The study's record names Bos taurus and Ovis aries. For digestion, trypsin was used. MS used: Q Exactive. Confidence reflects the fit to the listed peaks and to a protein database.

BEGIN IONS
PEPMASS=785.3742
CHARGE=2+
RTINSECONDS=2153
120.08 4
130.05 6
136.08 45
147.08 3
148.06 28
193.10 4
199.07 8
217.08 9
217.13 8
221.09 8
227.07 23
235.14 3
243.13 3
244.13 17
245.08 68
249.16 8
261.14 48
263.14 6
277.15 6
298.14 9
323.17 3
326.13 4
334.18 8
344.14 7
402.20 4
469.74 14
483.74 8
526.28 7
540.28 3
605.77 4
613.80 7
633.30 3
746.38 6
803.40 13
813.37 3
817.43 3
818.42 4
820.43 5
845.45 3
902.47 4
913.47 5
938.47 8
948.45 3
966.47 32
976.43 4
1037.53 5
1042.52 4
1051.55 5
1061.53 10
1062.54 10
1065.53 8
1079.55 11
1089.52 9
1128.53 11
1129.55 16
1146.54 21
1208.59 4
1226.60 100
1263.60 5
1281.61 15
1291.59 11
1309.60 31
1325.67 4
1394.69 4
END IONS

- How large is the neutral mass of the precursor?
  1568.734 Da, where the mass equals 2 times (m/z − 1.00728).

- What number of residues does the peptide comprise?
  Length: 13 residues.

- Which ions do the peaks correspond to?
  [(148.06, "y1 +E"), (261.14, "y2 +L"), (913.47, "y7"), (1042.52, "y8 +E"), (1129.55, "y9 +S"), (1226.60, "y10 +P"), (613.80, "y10 2+"), (1325.67, "y11 +V"), (245.08, "b2 +ED"), (344.14, "b3 +V"), (813.37, "b7"), (976.43, "b8 +Y"), (1089.52, "b9 +L"), (1146.54, "b10 +G"), (1309.60, "b11 +Y"), (130.05, "y1-H2O"), (243.13, "y2-H2O"), (1208.59, "y10-H2O"), (227.07, "b2-H2O"), (326.13, "b3-H2O"), (1128.53, "b10-H2O"), (1291.59, "b11-H2O"), (217.08, "a2"), (1061.53, "a9"), (1281.61, "a11"), (193.10, "GY-CO internal"), (221.09, "GY internal"), (249.16, "YL-CO internal"), (277.15, "YL internal"), (334.18, "YLG internal"), (633.30, "PSERY internal"), (746.38, "PSERYL internal"), (136.08, "imm(Y)"), (1062.54, "a9 iso1")]

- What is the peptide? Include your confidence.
  EDVPSERYLGYLE (prob. 99%)

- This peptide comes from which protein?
  Alpha-S1-casein (CSN1S1, P02662, Bos taurus), residues 99 to 111 (other genes whose proteins hold it: 2).